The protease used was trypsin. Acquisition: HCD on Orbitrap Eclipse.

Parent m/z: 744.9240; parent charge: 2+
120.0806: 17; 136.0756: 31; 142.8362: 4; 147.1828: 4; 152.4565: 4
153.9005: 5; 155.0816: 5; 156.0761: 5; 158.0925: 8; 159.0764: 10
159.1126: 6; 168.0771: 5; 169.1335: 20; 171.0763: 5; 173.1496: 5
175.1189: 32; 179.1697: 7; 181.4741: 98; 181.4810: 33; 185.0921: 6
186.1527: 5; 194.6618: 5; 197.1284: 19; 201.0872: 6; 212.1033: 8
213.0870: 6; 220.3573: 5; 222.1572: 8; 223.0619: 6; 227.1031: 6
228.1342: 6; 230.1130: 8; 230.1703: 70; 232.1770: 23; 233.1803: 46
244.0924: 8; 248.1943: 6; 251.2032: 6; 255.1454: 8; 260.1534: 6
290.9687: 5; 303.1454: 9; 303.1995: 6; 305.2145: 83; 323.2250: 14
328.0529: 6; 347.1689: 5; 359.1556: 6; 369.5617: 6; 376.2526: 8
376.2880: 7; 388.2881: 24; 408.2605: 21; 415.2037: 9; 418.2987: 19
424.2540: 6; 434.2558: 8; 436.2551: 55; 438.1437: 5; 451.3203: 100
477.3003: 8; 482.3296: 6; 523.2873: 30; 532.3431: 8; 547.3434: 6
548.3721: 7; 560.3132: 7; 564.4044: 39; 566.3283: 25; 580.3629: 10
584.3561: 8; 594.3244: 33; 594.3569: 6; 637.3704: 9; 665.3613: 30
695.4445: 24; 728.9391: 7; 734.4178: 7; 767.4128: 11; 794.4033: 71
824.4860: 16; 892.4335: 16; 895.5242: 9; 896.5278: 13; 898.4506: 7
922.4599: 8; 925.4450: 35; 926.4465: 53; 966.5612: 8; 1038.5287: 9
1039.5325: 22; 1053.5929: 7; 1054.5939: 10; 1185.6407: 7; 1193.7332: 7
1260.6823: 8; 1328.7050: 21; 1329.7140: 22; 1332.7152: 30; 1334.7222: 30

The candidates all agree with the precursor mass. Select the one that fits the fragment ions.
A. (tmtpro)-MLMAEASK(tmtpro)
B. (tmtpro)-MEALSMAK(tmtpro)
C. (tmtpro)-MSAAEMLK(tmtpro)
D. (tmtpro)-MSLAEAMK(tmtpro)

Best fit: C

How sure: 99%
Fragment annotation: y1 (451.3203), y2 (564.4044), y3 (695.4445), y4 (824.4860), y5 (895.5242), y6 (966.5612), y7 (1053.5929), b1 (436.2551), b2 (523.2873), b3 (594.3244), b4 (665.3613), b5 (794.4033), b6 (925.4450), b7 (1038.5287), a1 (408.2605), a3 (566.3283), a4 (637.3704), int(SAA-H2O) (212.1033), int(SAA) (230.1130), int(SAAE) (359.1556), intact tag (305.2145)